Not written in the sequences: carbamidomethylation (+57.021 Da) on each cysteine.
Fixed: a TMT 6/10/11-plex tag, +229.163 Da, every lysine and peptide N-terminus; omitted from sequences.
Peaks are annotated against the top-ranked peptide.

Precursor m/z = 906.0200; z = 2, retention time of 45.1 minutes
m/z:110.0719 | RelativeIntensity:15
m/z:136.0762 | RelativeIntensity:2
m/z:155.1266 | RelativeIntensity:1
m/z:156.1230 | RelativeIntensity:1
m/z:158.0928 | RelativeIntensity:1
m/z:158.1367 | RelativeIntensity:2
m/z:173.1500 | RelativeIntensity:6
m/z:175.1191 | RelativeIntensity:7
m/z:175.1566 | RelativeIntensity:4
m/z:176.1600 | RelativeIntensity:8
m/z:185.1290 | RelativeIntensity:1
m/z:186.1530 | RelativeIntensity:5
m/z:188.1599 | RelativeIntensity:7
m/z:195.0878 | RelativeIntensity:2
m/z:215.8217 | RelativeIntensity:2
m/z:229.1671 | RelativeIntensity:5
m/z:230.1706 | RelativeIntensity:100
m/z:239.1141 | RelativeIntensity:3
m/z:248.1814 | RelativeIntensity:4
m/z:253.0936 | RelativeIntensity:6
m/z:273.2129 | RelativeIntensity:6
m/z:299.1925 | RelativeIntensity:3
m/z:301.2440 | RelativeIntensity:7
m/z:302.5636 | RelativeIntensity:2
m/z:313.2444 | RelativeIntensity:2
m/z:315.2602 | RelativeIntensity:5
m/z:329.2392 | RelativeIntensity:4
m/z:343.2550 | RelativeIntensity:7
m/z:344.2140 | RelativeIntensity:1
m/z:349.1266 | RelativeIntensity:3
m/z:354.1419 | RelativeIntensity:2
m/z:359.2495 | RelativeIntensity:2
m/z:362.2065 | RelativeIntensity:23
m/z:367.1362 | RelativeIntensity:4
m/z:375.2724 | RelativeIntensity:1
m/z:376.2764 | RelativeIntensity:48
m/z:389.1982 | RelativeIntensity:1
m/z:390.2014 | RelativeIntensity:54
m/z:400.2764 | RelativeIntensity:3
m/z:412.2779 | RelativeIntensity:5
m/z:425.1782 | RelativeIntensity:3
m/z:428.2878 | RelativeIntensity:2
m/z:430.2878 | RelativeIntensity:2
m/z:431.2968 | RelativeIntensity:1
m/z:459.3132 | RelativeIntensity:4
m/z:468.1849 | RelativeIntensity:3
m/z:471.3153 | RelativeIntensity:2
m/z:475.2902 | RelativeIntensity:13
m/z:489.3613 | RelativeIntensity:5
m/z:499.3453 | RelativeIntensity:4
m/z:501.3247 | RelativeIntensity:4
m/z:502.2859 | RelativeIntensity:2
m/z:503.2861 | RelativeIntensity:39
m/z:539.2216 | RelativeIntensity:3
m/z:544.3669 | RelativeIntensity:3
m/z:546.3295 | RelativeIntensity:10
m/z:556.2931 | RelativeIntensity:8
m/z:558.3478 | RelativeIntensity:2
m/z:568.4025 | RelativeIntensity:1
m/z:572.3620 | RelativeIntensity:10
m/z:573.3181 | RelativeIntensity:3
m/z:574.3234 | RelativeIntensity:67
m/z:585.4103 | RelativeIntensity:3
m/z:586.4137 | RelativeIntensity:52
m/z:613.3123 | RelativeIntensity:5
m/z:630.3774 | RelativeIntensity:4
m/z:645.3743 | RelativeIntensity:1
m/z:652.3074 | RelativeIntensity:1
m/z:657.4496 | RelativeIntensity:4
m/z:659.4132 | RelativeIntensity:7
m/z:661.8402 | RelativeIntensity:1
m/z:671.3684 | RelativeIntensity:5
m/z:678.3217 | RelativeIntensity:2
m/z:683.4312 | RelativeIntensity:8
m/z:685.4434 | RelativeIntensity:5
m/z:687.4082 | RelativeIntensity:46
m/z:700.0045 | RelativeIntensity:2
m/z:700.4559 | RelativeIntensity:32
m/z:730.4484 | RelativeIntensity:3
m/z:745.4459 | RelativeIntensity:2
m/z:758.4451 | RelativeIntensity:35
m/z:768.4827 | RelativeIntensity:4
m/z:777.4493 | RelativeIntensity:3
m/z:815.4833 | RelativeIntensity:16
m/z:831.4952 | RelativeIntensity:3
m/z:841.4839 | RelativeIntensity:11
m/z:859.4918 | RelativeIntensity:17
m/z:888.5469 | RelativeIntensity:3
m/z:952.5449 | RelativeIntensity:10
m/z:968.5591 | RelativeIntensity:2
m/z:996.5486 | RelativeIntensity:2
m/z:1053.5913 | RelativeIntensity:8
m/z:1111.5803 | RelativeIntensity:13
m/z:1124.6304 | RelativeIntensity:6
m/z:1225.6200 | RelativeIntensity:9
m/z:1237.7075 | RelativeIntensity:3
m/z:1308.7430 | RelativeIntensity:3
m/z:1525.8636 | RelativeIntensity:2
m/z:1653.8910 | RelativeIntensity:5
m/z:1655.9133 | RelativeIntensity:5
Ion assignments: 376.2764 y1 | 489.3613 y2 | 586.4137 y3 | 700.4559 y4 | 815.4833 y5 | 952.5449 y6 | 1053.5913 y7 | 1124.6304 y8 | 1237.7075 y9 | 1308.7430 y10 | 390.2014 b1 | 503.2861 b2 | 574.3234 b3 | 687.4082 b4 | 758.4451 b5 | 859.4918 b6 | 996.5486 b7 | 1111.5803 b8 | 556.2931 b8(2+) | 1225.6200 b9 | 613.3123 b9(2+) | 661.8402 b10(2+) | 359.2495 y1-17 | 568.4025 y3-18 | 683.4312 y4-17 | 841.4839 b6-18 | 362.2065 a1 | 475.2902 a2 | 546.3295 a3 | 659.4132 a4 | 730.4484 a5 | 831.4952 a6 | 968.5591 a7 | 185.1290 int LA | 239.1141 int TH | 253.0936 int HD | 354.1419 int THD | 367.1362 int HDN | 425.1782 int ATHD | 468.1849 int THDN | 110.0719 imm. H | 230.1706 cleaved tag
Peptide call: CLALATHDNPLK, very high
Mods: only the fixed ones; Chemical formula: C74[13C]8H137N19[15N]2O22S; Calculated mass: 1810.0177 Da; Error: +4.3 ppm; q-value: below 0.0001; Measured neutral mass: 1810.025 Da

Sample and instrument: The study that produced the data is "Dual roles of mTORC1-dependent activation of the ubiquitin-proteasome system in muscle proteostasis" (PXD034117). The sample is from Mus musculus. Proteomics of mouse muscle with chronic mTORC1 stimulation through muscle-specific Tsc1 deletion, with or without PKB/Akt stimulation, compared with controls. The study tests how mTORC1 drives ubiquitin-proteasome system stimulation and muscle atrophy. Protease used: trypsin. The experiment used Q Exactive HF as its mass spectrometer.